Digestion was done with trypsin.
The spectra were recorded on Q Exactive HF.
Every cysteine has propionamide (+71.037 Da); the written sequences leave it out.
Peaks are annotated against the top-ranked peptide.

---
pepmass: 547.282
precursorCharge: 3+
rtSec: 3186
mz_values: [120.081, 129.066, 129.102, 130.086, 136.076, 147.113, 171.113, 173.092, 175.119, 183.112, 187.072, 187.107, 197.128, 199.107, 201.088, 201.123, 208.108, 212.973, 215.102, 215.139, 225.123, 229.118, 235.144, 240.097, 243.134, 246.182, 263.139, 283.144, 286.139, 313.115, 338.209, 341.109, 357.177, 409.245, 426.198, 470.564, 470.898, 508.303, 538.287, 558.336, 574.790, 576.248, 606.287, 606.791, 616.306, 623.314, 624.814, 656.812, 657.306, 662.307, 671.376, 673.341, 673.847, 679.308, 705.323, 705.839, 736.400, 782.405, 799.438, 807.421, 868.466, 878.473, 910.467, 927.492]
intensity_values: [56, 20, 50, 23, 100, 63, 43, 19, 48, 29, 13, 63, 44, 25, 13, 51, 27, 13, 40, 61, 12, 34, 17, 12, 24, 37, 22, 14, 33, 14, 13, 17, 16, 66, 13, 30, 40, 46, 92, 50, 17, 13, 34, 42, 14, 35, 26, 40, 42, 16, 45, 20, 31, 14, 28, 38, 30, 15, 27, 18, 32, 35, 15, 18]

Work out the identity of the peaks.
147.11 y(1) +K, 246.18 y(2) +V, 409.25 y(3) +Y, 671.38 y(5) +YV, 799.44 y(6) +Q, 927.49 y(7) +Q, 243.13 b(2) +EI, 129.10 y(1)-H2O, 130.09 y(1)-NH3, 782.41 y(6)-NH3, 910.47 y(7)-NH3, 225.12 b(2)-H2O, 338.21 b(3)-H2O, 215.14 a(2), 136.08 immonium Y

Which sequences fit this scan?
1. EIIGNGEQQYVYVK	0.99

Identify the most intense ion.
m/z 136.076, ion immonium Y, the immonium ion of tyrosine.